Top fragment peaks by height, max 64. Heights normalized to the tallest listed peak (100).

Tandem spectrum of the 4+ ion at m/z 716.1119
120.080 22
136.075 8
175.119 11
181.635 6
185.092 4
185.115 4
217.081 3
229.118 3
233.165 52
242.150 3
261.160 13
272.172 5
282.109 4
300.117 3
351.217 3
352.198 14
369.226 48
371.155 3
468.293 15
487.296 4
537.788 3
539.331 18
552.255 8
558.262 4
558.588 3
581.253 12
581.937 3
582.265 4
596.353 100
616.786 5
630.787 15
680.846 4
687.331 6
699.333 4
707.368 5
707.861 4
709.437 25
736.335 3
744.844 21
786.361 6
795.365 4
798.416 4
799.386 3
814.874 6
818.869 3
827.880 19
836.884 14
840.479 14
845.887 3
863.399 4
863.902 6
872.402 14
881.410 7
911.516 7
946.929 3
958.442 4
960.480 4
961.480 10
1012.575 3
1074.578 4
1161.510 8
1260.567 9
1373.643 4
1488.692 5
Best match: FIPSNTFAHYDQVLDTTAMLGAVPPR 0.90
Modifications: none; Elemental formula: C130H197N33O38S; Calculated mass: 2860.4218 Da; Precursor mass error: -1.2 ppm; Cleavages seen: 10 of 25; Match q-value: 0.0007
Fragment assignments: 596.353 y6, 233.165 a2, 369.226 y3, 709.437 y7, 120.080 Imm-F, 539.331 y5, 468.293 y4, 352.198 y3-NH3, 840.479 y8, 261.160 b2, 175.119 y1, 136.075 Imm-Y, 911.516 y9, 272.172 y2, 185.092 internal PS, 185.115 y3^2, 229.118 internal LD, 242.150 internal LGA, 217.081 internal DT, 351.217 y3-H2O

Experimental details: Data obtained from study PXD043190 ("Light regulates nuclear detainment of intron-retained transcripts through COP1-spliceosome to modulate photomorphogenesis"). Sample origin: Arabidopsis thaliana. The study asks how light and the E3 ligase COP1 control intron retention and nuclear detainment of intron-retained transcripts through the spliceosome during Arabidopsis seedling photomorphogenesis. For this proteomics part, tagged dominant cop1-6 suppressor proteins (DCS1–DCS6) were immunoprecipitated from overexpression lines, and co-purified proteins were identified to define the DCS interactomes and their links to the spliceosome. Experimental condition: genotype: DCS3 overexpression (HA tag); treatment: immunoprecipitation bait DCS3 (HA tag). The sample was digested using trypsin. For these measurements the instrument was Orbitrap Fusion and fragmentation was done by HCD.